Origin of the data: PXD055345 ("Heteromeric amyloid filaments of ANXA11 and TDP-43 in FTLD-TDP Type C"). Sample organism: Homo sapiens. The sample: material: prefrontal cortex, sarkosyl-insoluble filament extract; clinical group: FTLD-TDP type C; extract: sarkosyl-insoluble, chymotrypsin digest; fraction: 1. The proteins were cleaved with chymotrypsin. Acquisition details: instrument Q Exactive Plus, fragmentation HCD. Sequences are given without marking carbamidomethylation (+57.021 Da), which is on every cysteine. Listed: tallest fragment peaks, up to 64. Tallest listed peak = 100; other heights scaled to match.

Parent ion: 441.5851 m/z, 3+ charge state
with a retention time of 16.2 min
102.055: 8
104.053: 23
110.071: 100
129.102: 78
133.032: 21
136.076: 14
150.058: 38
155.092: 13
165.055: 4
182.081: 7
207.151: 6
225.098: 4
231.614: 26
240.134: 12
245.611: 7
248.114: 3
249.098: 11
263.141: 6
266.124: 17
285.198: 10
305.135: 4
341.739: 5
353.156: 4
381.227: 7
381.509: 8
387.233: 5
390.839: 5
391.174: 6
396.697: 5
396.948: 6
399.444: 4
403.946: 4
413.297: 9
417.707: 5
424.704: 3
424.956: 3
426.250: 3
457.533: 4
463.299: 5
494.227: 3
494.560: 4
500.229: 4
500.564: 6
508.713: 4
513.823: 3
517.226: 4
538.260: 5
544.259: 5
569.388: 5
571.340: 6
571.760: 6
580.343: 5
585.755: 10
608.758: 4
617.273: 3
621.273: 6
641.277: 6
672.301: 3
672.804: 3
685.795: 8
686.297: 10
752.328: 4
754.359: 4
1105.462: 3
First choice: RKGVKIDKTDY 0.90
Elemental formula: C58H99N17O18
Theoretical neutral mass: 1321.7354 Da
Error: -1.5 ppm
Intensity explained: 10%
Backbone bonds with an ion: 5 of 10
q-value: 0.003
From protein: Rho GDP-dissociation inhibitor 1 (ARHGDIA, P52565)
Protein positions: 134-144
Measured neutral mass: 1321.733 Da
Assigned peaks: {"imm. Y": 136.08, "b5++": 285.20, "y1": 182.08, "b10++": 571.34, "y5": 641.28, "b8++": 463.30, "b5": 569.39, "b6++": 341.74, "y6": 754.36, "b9++": 513.82}